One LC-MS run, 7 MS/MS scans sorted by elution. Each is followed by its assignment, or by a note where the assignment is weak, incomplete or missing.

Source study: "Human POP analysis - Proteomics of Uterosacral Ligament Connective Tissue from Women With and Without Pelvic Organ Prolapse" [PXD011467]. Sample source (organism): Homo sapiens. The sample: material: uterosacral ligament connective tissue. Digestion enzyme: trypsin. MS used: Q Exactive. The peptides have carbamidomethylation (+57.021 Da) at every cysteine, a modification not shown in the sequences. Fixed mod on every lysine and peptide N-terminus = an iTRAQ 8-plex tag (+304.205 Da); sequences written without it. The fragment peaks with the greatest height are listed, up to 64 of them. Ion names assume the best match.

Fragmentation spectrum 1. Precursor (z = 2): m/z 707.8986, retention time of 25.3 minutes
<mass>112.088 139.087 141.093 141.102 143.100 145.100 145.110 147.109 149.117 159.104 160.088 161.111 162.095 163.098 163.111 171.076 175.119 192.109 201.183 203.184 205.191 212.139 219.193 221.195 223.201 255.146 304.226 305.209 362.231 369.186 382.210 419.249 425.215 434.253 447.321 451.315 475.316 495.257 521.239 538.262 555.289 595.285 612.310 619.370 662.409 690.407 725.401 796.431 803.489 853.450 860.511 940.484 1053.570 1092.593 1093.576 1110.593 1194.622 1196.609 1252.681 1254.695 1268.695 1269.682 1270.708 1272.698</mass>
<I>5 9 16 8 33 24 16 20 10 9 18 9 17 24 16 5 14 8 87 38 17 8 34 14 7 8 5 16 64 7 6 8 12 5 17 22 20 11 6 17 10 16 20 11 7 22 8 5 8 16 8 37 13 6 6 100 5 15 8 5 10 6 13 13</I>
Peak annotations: [(175.119, "y(1) +R"), (555.289, "y(5)"), (612.310, "y(6) +G"), (725.401, "y(7) +I"), (796.431, "y(8) +A"), (853.450, "y(9) +G"), (940.484, "y(10) +S"), (1053.570, "y(11) +I"), (362.231, "b(1) +G"), (475.316, "b(2) +I"), (619.370, "b(4) +SG"), (690.407, "b(5) +A"), (803.489, "b(6) +I"), (860.511, "b(7) +G"), (255.146, "y(2)-NH3"), (425.215, "y(4)-NH3"), (538.262, "y(5)-NH3"), (595.285, "y(6)-NH3"), (447.321, "a(2)"), (662.409, "a(5)"), (112.088, "R-NH3 immonium")]
Peptide candidates:
#1 GISGAIGP[+15.9949]P[+15.9949]GPR 0.75

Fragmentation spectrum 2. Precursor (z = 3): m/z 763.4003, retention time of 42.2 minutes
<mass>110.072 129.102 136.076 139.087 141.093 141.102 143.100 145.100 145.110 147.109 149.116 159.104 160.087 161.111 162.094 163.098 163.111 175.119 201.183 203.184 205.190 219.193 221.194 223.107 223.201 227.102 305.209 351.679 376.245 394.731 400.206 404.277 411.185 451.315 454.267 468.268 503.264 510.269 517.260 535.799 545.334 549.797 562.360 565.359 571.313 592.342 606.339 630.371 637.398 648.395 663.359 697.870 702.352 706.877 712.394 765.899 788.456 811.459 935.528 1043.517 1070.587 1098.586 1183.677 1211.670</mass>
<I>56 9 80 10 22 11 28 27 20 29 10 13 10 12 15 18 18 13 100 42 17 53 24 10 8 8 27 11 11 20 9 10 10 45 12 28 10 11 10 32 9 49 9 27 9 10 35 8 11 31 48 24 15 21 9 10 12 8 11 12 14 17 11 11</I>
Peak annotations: [(451.315, "y(1) +K"), (565.359, "y(2) +N"), (712.394, "y(3) +M[+15.9949]"), (562.360, "b(2) +TR"), (788.456, "b(4) +PE"), (394.731, "b(4)++"), (935.528, "b(5) +F"), (468.268, "b(5)++"), (1098.586, "b(6) +Y"), (549.797, "b(6)++"), (1211.670, "b(7) +L"), (606.339, "b(7)++"), (663.359, "b(8)++ +N"), (706.877, "b(9)++ +S"), (648.395, "y(3)-CH4SO"), (811.459, "y(4)-CH4SO"), (545.334, "b(2)-NH3"), (697.870, "b(9)-H2O++"), (1070.587, "a(6)"), (1183.677, "a(7)"), (136.076, "Y immonium"), (305.209, "whole tag")]
Peptide candidates:
#1 TRPEFYLNSYM[+15.9949]NK selected as M+1 0.99
Modified residues: oxidation on M11
Elemental formula: C89[13C]14H159N25[15N]2O29S
Explained intensity: 41%
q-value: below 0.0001

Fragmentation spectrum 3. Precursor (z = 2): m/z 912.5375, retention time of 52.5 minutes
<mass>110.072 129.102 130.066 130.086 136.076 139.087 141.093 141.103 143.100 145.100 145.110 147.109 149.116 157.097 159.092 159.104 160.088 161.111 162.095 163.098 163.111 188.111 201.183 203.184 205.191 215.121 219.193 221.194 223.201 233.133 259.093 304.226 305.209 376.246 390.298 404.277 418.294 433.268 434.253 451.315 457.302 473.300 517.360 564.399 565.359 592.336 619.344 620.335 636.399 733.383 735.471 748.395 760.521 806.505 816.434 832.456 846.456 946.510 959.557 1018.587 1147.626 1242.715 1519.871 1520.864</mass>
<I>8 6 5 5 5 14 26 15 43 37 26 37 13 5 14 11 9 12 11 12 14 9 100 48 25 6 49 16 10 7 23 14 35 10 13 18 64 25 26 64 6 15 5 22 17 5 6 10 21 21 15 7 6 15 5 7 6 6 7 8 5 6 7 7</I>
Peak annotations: [(451.315, "y(1) +K"), (564.399, "y(2) +L"), (1018.587, "y(6)"), (418.294, "b(1) +L"), (565.359, "b(2) +F"), (636.399, "b(3) +A"), (735.471, "b(4) +V"), (806.505, "b(5) +A"), (1242.715, "y(9)-NH3"), (390.298, "a(1)"), (305.209, "whole tag")]
Peptide candidates:
#1 LFAVAPNQ[+0.9840]NLK 0.65
#2 LFAVAPNQN[+0.9840]LK 0.25
#3 LFAVAPN[+0.9840]QNLK 0.05
The fragments leave the site open.

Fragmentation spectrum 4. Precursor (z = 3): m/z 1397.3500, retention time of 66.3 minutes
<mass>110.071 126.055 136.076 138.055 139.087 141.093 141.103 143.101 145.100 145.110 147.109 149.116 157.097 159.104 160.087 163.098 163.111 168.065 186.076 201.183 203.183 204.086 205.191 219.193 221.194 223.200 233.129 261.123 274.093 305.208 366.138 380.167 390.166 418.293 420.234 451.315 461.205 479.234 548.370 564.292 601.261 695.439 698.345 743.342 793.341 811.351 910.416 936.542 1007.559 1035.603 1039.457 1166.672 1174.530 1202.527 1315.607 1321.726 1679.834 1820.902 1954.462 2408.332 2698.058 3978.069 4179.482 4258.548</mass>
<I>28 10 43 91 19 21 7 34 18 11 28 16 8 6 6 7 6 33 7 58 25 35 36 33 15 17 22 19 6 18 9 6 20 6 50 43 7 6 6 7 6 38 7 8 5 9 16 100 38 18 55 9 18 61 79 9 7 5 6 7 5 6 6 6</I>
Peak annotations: [(451.315, "y(1) +K"), (695.439, "y(3) +PF"), (936.542, "y(6) +PGS"), (1035.603, "y(7) +V"), (420.234, "b(1) +D"), (564.292, "b(3) +GS"), (811.351, "b(5) +CS"), (910.416, "b(6) +V"), (1039.457, "b(7) +E"), (1202.527, "b(8) +Y"), (1315.607, "b(9) +I"), (793.341, "b(5)-H2O"), (1174.530, "a(8)"), (233.129, "internal PY-CO"), (261.123, "internal PY"), (380.167, "internal GGHQ"), (390.166, "internal PYE"), (110.071, "H immonium"), (136.076, "Y immonium"), (305.208, "whole tag")]
Peptide candidates:
#1 DGSCSVEYIPYEAGTYSLNVTYGGHQVPGSPFK selected as M+2 0.60
#2 DGSCSVEYIPYEAGTYSLN[+0.9840]VTYGGHQVPGSPFK selected as M+1 0.15
#3 DGSCSVEYIPYEAGTYSLNVTYGGHQ[+0.9840]VPGSPFK selected as M+1 0.10
Deamidation and a 13C precursor both add about 1 Da.

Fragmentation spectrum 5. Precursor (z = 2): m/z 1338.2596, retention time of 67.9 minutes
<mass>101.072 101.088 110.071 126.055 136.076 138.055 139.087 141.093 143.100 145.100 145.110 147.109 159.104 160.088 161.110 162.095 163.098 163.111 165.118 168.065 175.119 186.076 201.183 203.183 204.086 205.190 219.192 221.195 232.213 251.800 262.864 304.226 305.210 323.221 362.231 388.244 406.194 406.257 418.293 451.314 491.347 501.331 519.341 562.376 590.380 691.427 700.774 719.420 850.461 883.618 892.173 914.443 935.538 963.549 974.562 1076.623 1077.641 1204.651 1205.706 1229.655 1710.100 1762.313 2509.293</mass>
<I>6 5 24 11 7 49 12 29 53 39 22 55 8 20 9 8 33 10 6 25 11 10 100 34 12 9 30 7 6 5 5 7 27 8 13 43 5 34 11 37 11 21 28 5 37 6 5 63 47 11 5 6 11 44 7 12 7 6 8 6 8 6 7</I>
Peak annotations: [(451.314, "y(1) +K"), (883.618, "y(2) +K"), (406.257, "b(1) +T"), (519.341, "b(2) +L"), (590.380, "b(3) +A"), (719.420, "b(4) +E"), (850.461, "b(5) +M"), (963.549, "b(6) +L"), (1076.623, "b(7) +L"), (501.331, "b(2)-H2O"), (491.347, "a(2)"), (562.376, "a(3)"), (691.427, "a(4)"), (101.072, "Q immonium"), (305.210, "whole tag")]
Peptide candidates:
#1 TLAEMLLQEAEEEKK selected as M+1 0.98
Modified residues: only the fixed ones
Elemental formula: C96[13C]21H200N27[15N]3O37S
Explained intensity: 32%
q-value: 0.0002

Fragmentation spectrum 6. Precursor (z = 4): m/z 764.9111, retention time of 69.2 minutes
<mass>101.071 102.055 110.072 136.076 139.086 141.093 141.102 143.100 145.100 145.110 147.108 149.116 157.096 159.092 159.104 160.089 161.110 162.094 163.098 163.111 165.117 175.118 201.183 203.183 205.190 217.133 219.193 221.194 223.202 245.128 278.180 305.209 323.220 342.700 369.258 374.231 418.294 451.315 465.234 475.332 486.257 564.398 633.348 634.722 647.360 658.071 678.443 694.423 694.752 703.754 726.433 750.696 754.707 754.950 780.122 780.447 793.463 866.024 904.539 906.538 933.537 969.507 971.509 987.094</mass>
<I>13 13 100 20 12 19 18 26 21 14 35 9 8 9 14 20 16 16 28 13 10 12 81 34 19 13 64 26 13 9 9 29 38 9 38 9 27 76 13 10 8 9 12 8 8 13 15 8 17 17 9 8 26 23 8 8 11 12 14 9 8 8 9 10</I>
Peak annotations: [(451.315, "y(1) +K"), (726.433, "y(3) +FQ"), (418.294, "b(1) +L"), (278.180, "b(2)++ +H"), (342.700, "b(3)++ +E"), (971.509, "b(6) +ATD"), (486.257, "b(6)++"), (969.507, "b(14)-H2O++"), (101.071, "Q immonium"), (102.055, "E immonium"), (110.072, "H immonium"), (136.076, "Y immonium"), (159.092, "W immonium"), (305.209, "whole tag")]
Peptide candidates:
#1 LHEATDYPWRPALTPFEFQK selected as M+2 0.45

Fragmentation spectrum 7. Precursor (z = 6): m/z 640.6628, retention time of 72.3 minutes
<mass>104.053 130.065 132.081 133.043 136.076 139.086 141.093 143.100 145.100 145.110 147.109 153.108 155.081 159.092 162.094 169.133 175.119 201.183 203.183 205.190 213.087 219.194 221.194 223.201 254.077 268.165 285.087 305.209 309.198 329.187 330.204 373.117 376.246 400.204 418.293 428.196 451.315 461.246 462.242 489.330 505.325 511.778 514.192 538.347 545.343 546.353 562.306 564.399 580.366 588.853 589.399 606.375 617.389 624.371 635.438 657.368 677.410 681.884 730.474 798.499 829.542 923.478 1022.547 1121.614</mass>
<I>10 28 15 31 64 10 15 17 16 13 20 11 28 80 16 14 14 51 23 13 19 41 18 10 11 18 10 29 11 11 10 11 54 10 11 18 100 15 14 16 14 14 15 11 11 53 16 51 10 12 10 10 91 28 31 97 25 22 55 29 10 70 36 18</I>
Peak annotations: [(175.119, "y(1) +R"), (461.246, "y(4) +TNA"), (657.368, "y(6) +PV"), (329.187, "y(6)++"), (545.343, "y(7)++ +K"), (588.853, "y(8)++ +S"), (624.371, "y(9)++ +A"), (681.884, "y(10)++ +D"), (376.246, "b(1) +A"), (489.330, "b(2) +L"), (546.353, "b(3) +G"), (617.389, "b(4) +A"), (730.474, "b(5) +L"), (829.542, "b(6) +V"), (589.399, "a(4)"), (268.165, "internal PGL"), (373.117, "internal CPD"), (428.196, "internal PGLC"), (514.192, "internal PDWD"), (133.043, "C(cam) immonium"), (159.092, "W immonium"), (305.209, "whole tag")]
Peptide candidates:
#1 ALGALVDSCAPGLCPDWDSWDASKPVTNAR selected as M+1 0.90
Modified residues: only the fixed ones
Elemental formula: C153[13C]14H261N45[15N]2O52S2
Explained intensity: 42%
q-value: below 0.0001